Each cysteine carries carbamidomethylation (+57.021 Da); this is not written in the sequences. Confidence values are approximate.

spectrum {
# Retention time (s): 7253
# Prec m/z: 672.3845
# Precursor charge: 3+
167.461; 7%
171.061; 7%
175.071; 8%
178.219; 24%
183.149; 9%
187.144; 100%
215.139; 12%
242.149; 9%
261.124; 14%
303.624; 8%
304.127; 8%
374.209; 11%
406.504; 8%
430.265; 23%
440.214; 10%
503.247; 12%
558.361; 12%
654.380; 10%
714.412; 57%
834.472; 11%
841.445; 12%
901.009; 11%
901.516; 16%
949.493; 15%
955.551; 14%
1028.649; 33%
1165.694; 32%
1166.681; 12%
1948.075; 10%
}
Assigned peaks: 187.144 a2+, 1028.649 y9+, 430.265 y4+, 901.516 y16++ iso1, 558.361 y5+, 215.139 b2+, 901.009 y16++
Best hit: TISSIQEDLPFLLKPSVK (tentative)
Measured neutral mass: 2014.132 Da

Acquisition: Material from Homo sapiens was analysed. The digesting enzyme was trypsin. The spectra were recorded on Orbitrap Fusion Lumos.